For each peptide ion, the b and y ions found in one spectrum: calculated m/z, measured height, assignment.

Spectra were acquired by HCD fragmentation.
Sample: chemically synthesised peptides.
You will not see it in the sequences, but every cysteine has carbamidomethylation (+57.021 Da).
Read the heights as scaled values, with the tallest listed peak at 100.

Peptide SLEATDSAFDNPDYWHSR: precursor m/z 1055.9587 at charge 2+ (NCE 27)
175.119, 26% y(1)
201.123, 46% b(2)
262.151, 37% y(2)
330.166, 55% b(3)
399.210, 60% y(3)
585.289, 52% y(4)
748.353, 57% y(5)
775.347, 21% b(8)
855.861, 17% y(14)^2
891.379, 22% y(15)^2
960.432, 100% y(7)
1074.475, 64% y(8)
1189.502, 66% y(9)
1336.571, 61% y(10)
1407.608, 49% y(11)
1494.640, 36% y(12)
1609.667, 43% y(13)
1710.714, 18% y(14)

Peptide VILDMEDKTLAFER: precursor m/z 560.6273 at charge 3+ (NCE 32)
175.119, 10% y(1)
213.160, 29% b(2)
226.119, 3% y(3)^2
304.162, 3% y(2)
326.244, 1% b(3)
432.751, 3% y(7)^2
441.271, 1% b(4)
451.230, 10% y(3)
472.742, 1% b(8)^2
490.264, 5% y(8)^2
522.267, 21% y(4)
523.265, 5% b(9)^2
554.785, 6% y(9)^2
620.306, 35% y(10)^2
635.351, 16% y(5)
677.819, 39% y(11)^2
701.354, 1% b(6)
734.361, 100% y(12)^2
736.399, 31% y(6)
790.903, 16% y(13)^2
816.381, 1% b(7)
864.494, 13% y(7)
944.476, 1% b(8)
979.521, 15% y(8)
1045.523, 1% b(9)
1108.563, 9% y(9)
1239.604, 4% y(10)
1354.631, 3% y(11)

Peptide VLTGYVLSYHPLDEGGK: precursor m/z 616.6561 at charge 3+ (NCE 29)
131.081, 1% y(3)^2
147.113, 3% y(1)
204.134, 2% y(2)
213.160, 51% b(2)
261.156, 9% y(3)
314.207, 7% b(3)
358.185, 4% y(7)^2
371.229, 2% b(4)
390.198, 17% y(4)
426.714, 5% y(8)^2
505.225, 5% y(5)
508.246, 3% y(9)^2
534.292, 7% b(5)
551.762, 12% y(10)^2
608.304, 28% y(11)^2
618.309, 3% y(6)
633.361, 1% b(6)
657.838, 28% y(12)^2
715.362, 48% y(7)
739.370, 15% y(13)^2
767.880, 34% y(14)^2
818.404, 100% y(15)^2
852.421, 17% y(8)
874.946, 11% y(16)^2
1015.484, 9% y(9)
1102.516, 23% y(10)
1215.600, 15% y(11)
1314.669, 3% y(12)

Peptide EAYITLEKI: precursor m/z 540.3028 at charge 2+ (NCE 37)
132.102, 30% y(1)
201.087, 54% b(2)
260.197, 100% y(2)
364.150, 13% b(3)
389.239, 45% y(3)
502.324, 25% y(4)
603.371, 82% y(5)
716.455, 20% y(6)
879.519, 17% y(7)

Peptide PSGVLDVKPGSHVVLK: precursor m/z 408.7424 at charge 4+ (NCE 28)
147.113, 22% y(1)
185.092, 9% b(2)
242.114, 8% b(3)
260.197, 13% y(2)
279.504, 2% y(8)^3
298.200, 4% y(5)^2
322.203, 3% y(9)^3
341.182, 18% b(4)
355.226, 23% y(10)^3
359.265, 12% y(3)
370.227, 4% y(7)^2
392.212, 11% b(12)^3
418.753, 100% y(8)^2
425.235, 9% b(13)^3
431.263, 7% y(12)^3
454.266, 7% b(5)
458.258, 7% b(14)^3
458.334, 9% y(4)
464.285, 3% y(13)^3
482.801, 15% y(9)^2
483.293, 11% y(14)^3
512.303, 4% y(15)^3
532.335, 7% y(10)^2
569.293, 38% b(6)
587.814, 11% b(12)^2
589.848, 18% y(11)^2
646.390, 35% y(12)^2
724.435, 5% y(14)^2
739.446, 10% y(7)
836.499, 26% y(8)

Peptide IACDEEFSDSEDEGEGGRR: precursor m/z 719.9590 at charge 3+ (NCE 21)
175.119, 1% y(1)
185.128, 31% b(2)
223.135, 1% y(4)^2
316.167, 1% y(6)^2
345.159, 12% b(3)
380.688, 3% y(7)^2
438.202, 1% y(8)^2
445.263, 1% y(4)
460.186, 5% b(4)
546.239, 5% y(10)^2
589.229, 3% b(5)
603.753, 3% y(11)^2
647.269, 13% y(12)^2
718.271, 3% b(6)
720.803, 24% y(13)^2
760.370, 1% y(7)
785.324, 18% y(14)^2
849.846, 17% y(15)^2
865.340, 1% b(7)
907.359, 44% y(16)^2
987.374, 100% y(17)^2
992.379, 1% b(18)^2
1022.893, 43% y(18)^2
1091.471, 1% y(10)

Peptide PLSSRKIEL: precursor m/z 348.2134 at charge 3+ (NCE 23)
132.102, 22% y(1)
211.144, 9% b(2)
261.145, 3% y(2)
335.206, 4% b(6)^2
391.748, 8% b(7)^2
416.748, 67% y(7)^2
456.269, 28% b(8)^2
473.290, 100% y(8)^2
669.404, 3% b(6)
832.489, 7% y(7)

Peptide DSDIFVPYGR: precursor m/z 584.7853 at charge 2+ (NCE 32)
175.119, 7% y(1)
203.066, 7% b(2)
232.140, 2% y(2)
318.093, 47% b(3)
431.177, 12% b(4)
492.257, 76% y(4)
578.246, 6% b(5)
591.325, 38% y(5)
738.393, 100% y(6)
851.477, 13% y(7)
966.504, 7% y(8)